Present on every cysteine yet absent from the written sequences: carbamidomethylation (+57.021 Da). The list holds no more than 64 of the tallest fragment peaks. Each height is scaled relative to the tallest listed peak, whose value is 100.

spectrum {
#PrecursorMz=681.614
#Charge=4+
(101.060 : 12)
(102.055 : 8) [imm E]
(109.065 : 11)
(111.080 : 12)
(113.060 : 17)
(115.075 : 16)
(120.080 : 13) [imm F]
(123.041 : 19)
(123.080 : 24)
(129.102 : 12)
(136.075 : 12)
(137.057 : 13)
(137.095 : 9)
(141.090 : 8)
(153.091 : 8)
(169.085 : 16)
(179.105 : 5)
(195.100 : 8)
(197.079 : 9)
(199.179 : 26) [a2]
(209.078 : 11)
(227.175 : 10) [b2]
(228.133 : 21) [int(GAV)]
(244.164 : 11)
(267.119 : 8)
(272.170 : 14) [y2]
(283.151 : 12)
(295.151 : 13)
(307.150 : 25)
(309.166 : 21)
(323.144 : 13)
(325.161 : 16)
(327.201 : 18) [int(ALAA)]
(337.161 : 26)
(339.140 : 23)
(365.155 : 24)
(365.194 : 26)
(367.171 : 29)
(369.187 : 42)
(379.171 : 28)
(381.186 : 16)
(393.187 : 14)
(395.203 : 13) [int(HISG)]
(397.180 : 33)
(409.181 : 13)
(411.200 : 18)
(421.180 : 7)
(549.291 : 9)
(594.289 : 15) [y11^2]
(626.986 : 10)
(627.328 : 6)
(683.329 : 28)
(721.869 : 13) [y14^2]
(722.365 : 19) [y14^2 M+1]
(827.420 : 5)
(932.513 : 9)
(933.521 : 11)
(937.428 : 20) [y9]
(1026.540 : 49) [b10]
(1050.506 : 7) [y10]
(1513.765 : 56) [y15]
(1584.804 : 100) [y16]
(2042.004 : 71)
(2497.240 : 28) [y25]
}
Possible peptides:
#1 LIEEKGAVDALAAALAHISGASSFEPR | 0.90
Mods: none | Explained intensity: 35% | Bonds covered: 9 of 26 | Neutral mass: 2722.427 Da | Residues the ladder does not order: E3-A10, A14-A16, S19-E25, P26-R27

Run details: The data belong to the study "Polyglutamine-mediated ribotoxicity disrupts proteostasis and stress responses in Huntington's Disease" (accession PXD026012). Organisms in this study: Homo sapiens and Mus musculus. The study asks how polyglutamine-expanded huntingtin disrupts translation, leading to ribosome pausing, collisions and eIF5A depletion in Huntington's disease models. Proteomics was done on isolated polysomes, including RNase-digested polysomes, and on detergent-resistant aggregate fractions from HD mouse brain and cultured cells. Conditions of this sample: method: HCD, Orbitrap MS/MS peak list (MaxQuant). The peptides come from proteins digested with trypsin. The peak lists were processed by MaxQuant, which moves fragments of known charge to their 1+ m/z.